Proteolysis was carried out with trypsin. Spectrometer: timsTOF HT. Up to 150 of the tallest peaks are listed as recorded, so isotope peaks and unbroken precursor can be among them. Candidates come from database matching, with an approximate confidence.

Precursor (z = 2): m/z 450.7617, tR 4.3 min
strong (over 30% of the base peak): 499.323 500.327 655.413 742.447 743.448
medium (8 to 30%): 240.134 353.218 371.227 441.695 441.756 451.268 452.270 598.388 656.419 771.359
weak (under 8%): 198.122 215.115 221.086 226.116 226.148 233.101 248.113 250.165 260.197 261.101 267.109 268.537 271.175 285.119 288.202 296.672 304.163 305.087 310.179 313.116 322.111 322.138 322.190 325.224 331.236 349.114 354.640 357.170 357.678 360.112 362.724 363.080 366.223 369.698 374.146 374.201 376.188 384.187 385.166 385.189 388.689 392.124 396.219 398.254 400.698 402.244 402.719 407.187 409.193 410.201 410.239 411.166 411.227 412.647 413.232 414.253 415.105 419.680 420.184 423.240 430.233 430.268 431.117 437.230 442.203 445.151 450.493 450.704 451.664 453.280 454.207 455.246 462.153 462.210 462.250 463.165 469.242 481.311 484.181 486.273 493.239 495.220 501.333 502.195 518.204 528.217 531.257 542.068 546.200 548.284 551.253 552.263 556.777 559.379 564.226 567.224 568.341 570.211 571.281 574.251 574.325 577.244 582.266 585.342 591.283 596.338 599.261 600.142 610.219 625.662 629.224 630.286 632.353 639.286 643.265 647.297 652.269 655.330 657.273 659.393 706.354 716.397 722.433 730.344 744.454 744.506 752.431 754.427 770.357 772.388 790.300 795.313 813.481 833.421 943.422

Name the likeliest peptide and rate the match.
SASGVPAALK, confident

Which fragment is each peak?
PAA internal = 240.134, y5^2 = 250.165, y2 = 260.197, b4-H2O = 285.119, y3 = 331.236, PAAL internal = 353.218, y8-H2O^2 = 362.724, b5-H2O = 384.187, b5-H2O M+1 = 385.189, precursor-H2O^2 = 441.756, y5 = 499.323, y5 M+1 = 500.327, y5 M+2 = 501.333, y6 = 598.388, y7 = 655.413, y7 M+1 = 656.419, y8 = 742.447, y8 M+1 = 743.448, y8 M+2 = 744.454, y9 = 813.481

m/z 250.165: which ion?
The peak at m/z 250.165 belongs to y5^2, i.e. the last 5 residues (PAALK), charge 2+.